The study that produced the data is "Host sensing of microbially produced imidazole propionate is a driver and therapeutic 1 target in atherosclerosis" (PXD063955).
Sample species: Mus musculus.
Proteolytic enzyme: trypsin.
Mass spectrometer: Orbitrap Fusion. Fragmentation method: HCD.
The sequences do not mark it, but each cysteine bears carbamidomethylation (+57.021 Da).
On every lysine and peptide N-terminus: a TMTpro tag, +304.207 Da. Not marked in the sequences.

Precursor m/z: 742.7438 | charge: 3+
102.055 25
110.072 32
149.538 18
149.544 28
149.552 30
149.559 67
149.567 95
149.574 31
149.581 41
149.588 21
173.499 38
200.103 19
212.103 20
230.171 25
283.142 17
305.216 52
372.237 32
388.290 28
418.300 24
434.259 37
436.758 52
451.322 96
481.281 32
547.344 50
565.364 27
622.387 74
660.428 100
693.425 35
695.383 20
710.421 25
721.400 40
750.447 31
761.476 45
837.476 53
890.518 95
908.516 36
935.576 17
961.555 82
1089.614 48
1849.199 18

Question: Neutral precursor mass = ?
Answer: 2225.210 Da, from (m/z − 1.00728) × 3.

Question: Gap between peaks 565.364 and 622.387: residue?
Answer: The gap amounts to 57.023; the matching residue is glycine (G) at residue mass 57.021.

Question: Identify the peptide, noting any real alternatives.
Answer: ELITEAQTQASGAGNK, 0.99

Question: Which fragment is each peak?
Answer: 451.32 is y1 | 565.36 is y2 | 622.39 is y3 | 693.43 is y4 | 750.45 is y5 | 837.48 is y6 | 908.52 is y7 | 434.26 is b1 | 547.34 is b2 | 660.43 is b3 | 761.48 is b4 | 890.52 is b5 | 961.56 is b6 | 1089.61 is b7 | 200.10 is internal AQ | 102.06 is imm. E | 305.22 is whole tag

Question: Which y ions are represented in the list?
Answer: y1, y2, y3, y4, y5, y6 and y7.